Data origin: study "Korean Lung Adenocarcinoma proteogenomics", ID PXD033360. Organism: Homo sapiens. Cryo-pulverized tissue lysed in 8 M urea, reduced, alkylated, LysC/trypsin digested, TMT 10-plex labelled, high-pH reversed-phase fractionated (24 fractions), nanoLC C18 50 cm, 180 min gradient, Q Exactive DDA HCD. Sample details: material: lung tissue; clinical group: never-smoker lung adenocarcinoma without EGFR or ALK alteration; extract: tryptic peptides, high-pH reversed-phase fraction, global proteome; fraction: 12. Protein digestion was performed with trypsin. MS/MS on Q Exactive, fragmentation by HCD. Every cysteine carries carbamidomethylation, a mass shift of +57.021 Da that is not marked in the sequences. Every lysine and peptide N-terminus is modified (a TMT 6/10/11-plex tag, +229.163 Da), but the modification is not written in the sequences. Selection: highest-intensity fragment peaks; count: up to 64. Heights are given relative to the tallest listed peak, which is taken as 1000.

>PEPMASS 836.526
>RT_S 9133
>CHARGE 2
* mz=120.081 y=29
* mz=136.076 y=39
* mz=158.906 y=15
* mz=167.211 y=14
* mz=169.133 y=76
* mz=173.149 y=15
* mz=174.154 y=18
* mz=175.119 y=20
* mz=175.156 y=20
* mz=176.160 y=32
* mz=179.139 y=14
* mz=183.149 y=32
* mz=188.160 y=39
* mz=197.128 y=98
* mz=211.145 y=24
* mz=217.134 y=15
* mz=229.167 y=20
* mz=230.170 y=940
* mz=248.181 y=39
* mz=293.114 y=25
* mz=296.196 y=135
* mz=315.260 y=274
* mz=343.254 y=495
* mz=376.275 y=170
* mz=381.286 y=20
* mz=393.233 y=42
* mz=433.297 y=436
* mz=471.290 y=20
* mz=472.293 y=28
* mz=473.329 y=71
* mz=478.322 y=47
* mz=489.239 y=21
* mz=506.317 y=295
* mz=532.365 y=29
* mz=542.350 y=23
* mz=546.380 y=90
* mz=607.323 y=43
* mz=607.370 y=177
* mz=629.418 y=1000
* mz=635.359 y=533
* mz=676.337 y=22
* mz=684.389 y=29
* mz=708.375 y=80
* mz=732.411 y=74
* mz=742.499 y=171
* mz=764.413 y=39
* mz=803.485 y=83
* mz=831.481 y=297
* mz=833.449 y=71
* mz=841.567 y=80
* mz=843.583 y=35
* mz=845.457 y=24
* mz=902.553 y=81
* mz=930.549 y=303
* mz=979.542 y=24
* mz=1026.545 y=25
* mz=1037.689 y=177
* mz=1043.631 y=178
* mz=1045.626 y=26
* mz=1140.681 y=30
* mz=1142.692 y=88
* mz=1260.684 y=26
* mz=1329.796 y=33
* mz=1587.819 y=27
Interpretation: LYEPVVIPVGK
Conf.: 99%
Modifications: only the fixed ones
Matched intensity: 84%
Bond coverage: 10 of 10
What each peak is:
- 136.076: imm(Y)
- 169.133: internal-PV-CO
- 183.149: internal-IP-CO
- 197.128: internal-PV
- 211.145: internal-IP
- 230.170: tag ion
- 293.114: internal-YE
- 296.196: internal-PVV
- 315.260: a1
- 343.254: b1
- 376.275: y1
- 433.297: y2
- 478.322: a2
- 506.317: b2
- 532.365: y3
- 607.370: a3
- 629.418: y4
- 635.359: b3
- 732.411: b4
- 742.499: y5
- 803.485: a5
- 831.481: b5
- 841.567: y6
- 902.553: a6
- 930.549: b6
- 1037.689: y8
- 1043.631: b7
- 1140.681: b8
- 1329.796: y10
Probable second peptide in the scan: YVDTPFGKPSDALILGK, charge 3, m/z 836.83; its peaks: y3 546.380, b4 708.375, y6 843.583, y9 1142.692